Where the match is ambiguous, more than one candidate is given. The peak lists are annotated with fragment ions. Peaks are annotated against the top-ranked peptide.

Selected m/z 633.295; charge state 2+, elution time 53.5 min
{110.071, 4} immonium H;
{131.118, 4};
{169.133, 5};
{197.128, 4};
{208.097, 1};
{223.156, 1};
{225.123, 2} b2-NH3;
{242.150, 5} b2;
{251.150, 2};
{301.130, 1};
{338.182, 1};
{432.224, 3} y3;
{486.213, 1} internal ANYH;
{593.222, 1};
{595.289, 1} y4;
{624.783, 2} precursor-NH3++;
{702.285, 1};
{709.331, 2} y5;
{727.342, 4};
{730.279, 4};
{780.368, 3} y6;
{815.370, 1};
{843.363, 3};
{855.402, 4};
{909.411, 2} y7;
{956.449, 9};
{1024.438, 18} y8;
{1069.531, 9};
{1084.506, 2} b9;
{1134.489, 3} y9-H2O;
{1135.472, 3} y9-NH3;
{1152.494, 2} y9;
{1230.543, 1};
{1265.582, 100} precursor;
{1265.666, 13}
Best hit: LQDEANYHLY
Est. probability: 99%
Other candidates: n/a
Formula: C57H80N14O19
Backbone bonds with an ion: 8 of 9
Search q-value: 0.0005
From protein: Receptor-interacting serine/threonine-protein kinase 1 (RIPK1, Q13546)
Position in protein: 378-387
Precursor neutral mass: 1264.575 Da

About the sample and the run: The sample originates from Homo sapiens. Digestion enzyme: none used. Instrument for these spectra: Orbitrap Fusion.